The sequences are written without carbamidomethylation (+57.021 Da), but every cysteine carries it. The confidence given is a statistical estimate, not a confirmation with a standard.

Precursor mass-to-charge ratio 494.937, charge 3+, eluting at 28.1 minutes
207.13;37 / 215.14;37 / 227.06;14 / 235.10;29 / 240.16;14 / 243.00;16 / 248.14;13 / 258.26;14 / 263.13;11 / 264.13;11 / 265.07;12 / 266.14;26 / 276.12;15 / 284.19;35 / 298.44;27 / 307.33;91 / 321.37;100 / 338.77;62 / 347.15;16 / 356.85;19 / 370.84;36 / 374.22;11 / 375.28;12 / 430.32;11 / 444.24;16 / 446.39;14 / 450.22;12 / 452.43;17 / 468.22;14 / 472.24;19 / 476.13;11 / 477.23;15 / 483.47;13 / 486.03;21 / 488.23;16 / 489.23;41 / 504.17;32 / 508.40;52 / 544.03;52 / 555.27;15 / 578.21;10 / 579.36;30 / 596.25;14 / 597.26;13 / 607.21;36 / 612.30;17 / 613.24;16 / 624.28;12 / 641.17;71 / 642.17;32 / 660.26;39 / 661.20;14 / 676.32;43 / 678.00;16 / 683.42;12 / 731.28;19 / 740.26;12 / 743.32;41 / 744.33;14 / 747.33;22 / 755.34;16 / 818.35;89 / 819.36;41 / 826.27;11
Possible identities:
#1 ERFAHVFQAIHK | high
Modified residues: none; Molecular formula: C69H103N21O16; Calculated monoisotopic mass: 1481.7892 Da; Bond coverage: 7 of 11; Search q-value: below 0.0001; From protein: Probable cytosol aminopeptidase (pepA, O32106); Position in protein: 87-98; Species: Bacillus subtilis; Precursor neutral mass: 1481.789 Da; Order not shown by the fragments: E1-A4, H11-K12
Annotated peaks:
ion	m/z
y(2)	284.19
b(5)++	321.37
b(6)++	370.84
b(7)++	444.24
y(4)-H2O	450.22
y(4)	468.22
p-H2O+++	489.23
b(4)	504.17
b(8)++	508.40
b(9)++	544.03
y(5)	596.25
b(5)	641.17
b(5) 13C	642.17
b(6)	740.26
y(6)	743.32
y(6) 13C	744.33

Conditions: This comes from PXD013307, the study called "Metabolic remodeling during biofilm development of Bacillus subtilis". The sample originates from Bacillus subtilis subsp. subtilis NCIB 3610 = ATCC 6051 = DSM 10. Sample details: strain: NCIB 3610; material: pellicle biofilm cells; time: 28 h. Cleaved with trypsin. Dissociation method: HCD. Low-resolution MS/MS; allow 0.5 m/z on fragment masses.